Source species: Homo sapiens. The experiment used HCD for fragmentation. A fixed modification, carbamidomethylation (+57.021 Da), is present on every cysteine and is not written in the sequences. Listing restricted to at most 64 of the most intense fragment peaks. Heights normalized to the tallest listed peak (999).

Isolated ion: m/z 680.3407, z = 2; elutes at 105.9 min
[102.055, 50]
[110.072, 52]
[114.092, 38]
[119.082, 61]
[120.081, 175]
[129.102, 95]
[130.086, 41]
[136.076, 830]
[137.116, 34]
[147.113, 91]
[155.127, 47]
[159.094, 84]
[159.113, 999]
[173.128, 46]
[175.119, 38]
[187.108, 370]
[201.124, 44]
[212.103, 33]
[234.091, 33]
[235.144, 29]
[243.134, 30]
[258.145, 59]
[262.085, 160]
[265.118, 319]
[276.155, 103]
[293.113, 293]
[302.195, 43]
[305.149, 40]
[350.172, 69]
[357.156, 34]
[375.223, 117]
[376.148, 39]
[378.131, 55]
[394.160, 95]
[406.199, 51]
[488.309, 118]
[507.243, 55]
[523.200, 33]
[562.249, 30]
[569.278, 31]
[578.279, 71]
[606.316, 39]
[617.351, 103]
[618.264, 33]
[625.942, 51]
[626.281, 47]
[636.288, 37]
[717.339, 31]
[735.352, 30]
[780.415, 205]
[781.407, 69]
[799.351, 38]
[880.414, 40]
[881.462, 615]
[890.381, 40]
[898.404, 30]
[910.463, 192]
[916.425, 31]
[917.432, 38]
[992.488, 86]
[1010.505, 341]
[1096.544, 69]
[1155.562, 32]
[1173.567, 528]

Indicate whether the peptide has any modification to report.
Nope.

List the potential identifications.
SVYETYELVEK [99%]

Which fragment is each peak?
147.113 (y1); 276.155 (y2); 375.223 (y3); 488.309 (y4); 617.351 (y5); 780.415 (y6); 881.462 (y7); 1010.505 (y8); 1173.567 (y9); 187.108 (b2); 350.172 (b3); 129.102 (y1-H2O); 130.086 (y1-NH3); 258.145 (y2-H2O); 992.488 (y8-H2O); 1155.562 (y9-H2O); 578.279 (y9-H2O++); 562.249 (b5-H2O); 159.113 (a2); 243.134 (int(EL)); 265.118 (int(TY)); 293.113 (int(YE)); 376.148 (int(YET-H2O)); 394.160 (int(YET)); 406.199 (int(YEL)); 507.243 (int(TYEL)); 523.200 (int(ETYE)); 102.055 (E immonium); 136.076 (Y immonium)

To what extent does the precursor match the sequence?
Computed m/z 680.3376, giving +4.6 ppm error.

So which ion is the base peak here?
The ion a2 accounts for m/z 159.113: the first 2 residues (SV), charge 1+, minus CO.

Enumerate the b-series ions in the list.
b2 and b3.